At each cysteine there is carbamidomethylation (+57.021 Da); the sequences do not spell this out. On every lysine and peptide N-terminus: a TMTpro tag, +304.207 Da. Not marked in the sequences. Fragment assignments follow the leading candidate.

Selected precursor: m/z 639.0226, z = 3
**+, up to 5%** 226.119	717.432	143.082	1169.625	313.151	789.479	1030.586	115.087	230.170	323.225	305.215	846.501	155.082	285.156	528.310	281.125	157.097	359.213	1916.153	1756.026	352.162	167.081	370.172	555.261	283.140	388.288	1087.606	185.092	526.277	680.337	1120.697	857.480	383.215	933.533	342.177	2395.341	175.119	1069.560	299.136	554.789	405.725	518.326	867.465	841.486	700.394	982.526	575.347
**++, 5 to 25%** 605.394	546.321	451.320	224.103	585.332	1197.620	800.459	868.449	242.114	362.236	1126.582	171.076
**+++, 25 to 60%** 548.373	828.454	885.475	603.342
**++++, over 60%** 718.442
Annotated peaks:
* 451.320 = y(1) +K
* 548.373 = y(2) +P
* 605.394 = y(3) +G
* 718.442 = y(4) +P(ox)
* 789.479 = y(5) +A
* 846.501 = y(6) +G
* 933.533 = y(7) +S
* 1030.586 = y(8) +P
* 1087.606 = y(9) +G
* 362.236 = b(1) +G
* 546.321 = b(3) +PS
* 603.342 = b(4) +G
* 700.394 = b(5) +P
* 828.454 = b(6) +Q
* 885.475 = b(7) +G
* 982.526 = b(8) +P
* 1069.560 = b(9) +S
* 1126.582 = b(10) +G
* 1197.620 = b(11) +A
* 528.310 = b(3)-18
* 585.332 = b(4)-18
* 867.465 = b(7)-18
* 868.449 = b(7)-17
* 518.326 = a(3)
* 575.347 = a(4)
* 800.459 = a(6)
* 857.480 = a(7)
* 1169.625 = a(11)
* 143.082 = internal P(ox)G-28
* 155.082 = internal GP
* 157.097 = internal PS-28
* 167.081 = internal PS-18
* 171.076 = internal P(ox)G
* 185.092 = internal PS
* 224.103 = internal PSG-18
* 226.119 = internal PQ
* 242.114 = internal PSG
* 283.140 = internal GPQ
* 299.136 = internal GPSG
* 313.151 = internal PSGA
* 370.172 = internal SGPQ
* 305.215 = whole tag
What it could be: {"GPSGPQGPSGAP(ox)GPK": 0.90}
Molecular formula: C71[13C]14H137N19[15N]4O26; Precursor mass error: +0.2 ppm; Bonds covered: 13 of 14; Protein: Collagen alpha-1(I) chain (Col1a1, P02454); Order not shown by the fragments: P2-S3

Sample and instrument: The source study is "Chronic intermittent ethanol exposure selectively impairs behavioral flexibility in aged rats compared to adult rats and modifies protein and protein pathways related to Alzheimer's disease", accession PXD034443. Sample from Rattus norvegicus. The peptides result from digestion with trypsin. Run on Q Exactive HF.